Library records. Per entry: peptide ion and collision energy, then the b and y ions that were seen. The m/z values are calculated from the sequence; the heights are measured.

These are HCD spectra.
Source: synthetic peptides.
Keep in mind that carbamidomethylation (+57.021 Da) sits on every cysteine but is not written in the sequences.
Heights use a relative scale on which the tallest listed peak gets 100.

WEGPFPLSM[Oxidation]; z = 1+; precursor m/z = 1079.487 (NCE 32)
166.053 4 y1
253.085 38 y2
316.129 3 b2
366.169 5 y3
373.151 4 b3
463.222 100 y4
470.203 2 b4
610.291 4 y5
617.272 5 b5
707.343 4 y6
714.325 2 b6
764.365 8 y7
827.409 3 b7

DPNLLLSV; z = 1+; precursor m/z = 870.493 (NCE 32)
205.118 3 y2
213.087 12 b2
327.130 68 b3
440.214 100 b4
553.298 79 b5
666.382 21 b6
753.414 8 b7

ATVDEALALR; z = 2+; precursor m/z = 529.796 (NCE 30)
173.092 35 b2
175.119 8 y1
288.203 8 y2
359.240 22 y3
387.187 6 b4
443.753 5 y8²⁺
472.324 24 y4
494.277 2 y9²⁺
516.230 2 b5
543.361 39 y5
587.267 1 b6
672.404 38 y6
787.431 100 y7
886.499 51 y8
987.547 3 y9

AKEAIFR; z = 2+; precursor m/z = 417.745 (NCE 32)
175.119 12 y1
200.139 10 b2
322.187 6 y2
329.182 7 b3
382.227 6 y6²⁺
435.271 7 y3
506.309 39 y4
635.351 100 y5